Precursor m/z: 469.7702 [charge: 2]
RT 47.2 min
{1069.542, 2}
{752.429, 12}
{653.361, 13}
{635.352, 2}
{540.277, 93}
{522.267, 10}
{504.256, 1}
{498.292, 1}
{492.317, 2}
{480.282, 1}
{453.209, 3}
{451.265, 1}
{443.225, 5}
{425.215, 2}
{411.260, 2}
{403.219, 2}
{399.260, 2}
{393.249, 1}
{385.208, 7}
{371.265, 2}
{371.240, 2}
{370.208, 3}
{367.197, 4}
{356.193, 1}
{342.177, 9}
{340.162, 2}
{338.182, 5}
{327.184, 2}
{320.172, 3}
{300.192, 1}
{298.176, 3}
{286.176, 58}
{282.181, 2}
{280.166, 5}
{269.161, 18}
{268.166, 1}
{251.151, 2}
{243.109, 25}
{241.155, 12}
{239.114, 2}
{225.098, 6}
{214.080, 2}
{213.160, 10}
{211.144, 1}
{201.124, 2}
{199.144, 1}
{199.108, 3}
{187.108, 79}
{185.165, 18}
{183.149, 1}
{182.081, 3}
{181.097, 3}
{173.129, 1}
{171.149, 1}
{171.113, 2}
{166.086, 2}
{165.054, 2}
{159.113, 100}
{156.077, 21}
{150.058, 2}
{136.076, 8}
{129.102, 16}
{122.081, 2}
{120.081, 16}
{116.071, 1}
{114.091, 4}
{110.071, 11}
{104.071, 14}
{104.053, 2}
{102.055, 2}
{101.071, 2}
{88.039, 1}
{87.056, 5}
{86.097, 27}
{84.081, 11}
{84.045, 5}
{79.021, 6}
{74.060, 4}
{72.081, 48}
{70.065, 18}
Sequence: SVVLPTVSH (prob. 99%)
PTMs: none
Formula: C42H71N11O13
Monoisotopic mass: 937.5233 Da
Precursor mass error: +2.7 ppm
Matched intensity: 77%
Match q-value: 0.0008
From protein: Arf-GAP with Rho-GAP domain, ANK repeat and PH domain-containing protein 1 (ARAP1, Q96P48)
Protein's organism: Homo sapiens
Observed mass: 937.526 Da
Residues the ladder does not order: S1-V2
Assignments: 70.065: immonium P; 72.081: immonium V; 74.060: immonium T; 86.097: immonium L/I; 110.071: immonium H; 156.077: y1+; 159.113: a2+; 171.113: int(PT-CO); 171.149: int(VV-CO); 173.129: int(TV-CO); 181.097: int(PT-H2O); 183.149: int(LP-CO); 185.165: int(VL-CO); 187.108: b2+; 199.108: int(PT); 199.144: int(VV); 201.124: int(TV); 211.144: int(LP); 213.160: int(VL); 225.098: y2-H2O+; 243.109: y2+; 268.166: b3-H2O+; 280.166: int(PTV-H2O); 286.176: b3+; 298.176: int(PTV); 327.184: y6++; 342.177: y3+; 371.265: a4+; 385.208: int(PTVS); 399.260: b4+; 411.260: int(VLPT); 425.215: y4-H2O+; 443.225: y4+; 522.267: y5-H2O+; 540.277: y5+; 635.352: y6-H2O+; 653.361: y6+; 752.429: y7+

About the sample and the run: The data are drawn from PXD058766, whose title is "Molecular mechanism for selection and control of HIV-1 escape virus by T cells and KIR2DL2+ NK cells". The study covers Homo sapiens and Human immunodeficiency virus 1. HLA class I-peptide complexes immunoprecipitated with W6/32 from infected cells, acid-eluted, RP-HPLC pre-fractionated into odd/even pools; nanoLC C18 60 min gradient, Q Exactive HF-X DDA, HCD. Sample details: strain: CD4.221-C*12:02; material: B lymphoblastoid cells; treatment: HIV-1 NL4-3 PolV472A infection; genotype: virus Pol V472A mutant; time: 3 days post infection; extract: HLA class I peptides (W6/32 immunoprecipitation); fraction: odd fraction pool. Keep in mind that nobody digested this sample with a protease before measuring it.